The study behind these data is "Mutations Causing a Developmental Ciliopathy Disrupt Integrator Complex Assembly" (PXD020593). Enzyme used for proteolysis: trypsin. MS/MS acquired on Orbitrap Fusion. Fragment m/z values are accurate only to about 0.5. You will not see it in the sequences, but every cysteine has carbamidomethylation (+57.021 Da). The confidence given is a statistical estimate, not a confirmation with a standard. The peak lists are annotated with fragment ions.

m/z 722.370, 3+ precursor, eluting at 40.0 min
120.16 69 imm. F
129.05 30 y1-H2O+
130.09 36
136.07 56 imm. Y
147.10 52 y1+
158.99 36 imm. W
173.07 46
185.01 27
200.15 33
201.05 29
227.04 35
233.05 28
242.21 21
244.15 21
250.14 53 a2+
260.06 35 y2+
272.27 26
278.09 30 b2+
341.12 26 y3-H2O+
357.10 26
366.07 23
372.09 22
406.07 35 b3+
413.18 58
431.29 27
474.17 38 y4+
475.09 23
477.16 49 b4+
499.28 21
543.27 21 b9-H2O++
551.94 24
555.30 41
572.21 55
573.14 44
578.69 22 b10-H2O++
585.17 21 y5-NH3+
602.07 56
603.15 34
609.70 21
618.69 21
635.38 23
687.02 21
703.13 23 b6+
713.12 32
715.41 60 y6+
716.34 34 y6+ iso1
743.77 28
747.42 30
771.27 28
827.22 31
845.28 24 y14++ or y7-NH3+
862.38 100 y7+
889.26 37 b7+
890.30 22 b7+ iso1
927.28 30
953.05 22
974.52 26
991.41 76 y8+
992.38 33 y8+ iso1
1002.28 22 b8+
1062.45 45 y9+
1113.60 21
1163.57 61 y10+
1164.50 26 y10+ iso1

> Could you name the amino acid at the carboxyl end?
Lysine, symbol K.

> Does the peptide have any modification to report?
No.

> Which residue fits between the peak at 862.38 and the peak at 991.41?
Gap of 129.03 observed, consistent with residue mass 129.04 for glutamate (E).

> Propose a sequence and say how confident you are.
* NYQAPEWLTAEFLQDVLK - 0.99

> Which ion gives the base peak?
m/z 862.38 = y7+; the last 7 residues (FLQDVLK), charge 1+.

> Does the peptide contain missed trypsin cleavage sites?
Missed sites: 0.

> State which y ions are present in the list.
y1, y2, y4, y6, y7, y8, y9 and y10.

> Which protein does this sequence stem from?
RE13429p (CG10634, Q8IGW2, Drosophila melanogaster), residues 40 to 57 (other genes whose proteins hold it: 1).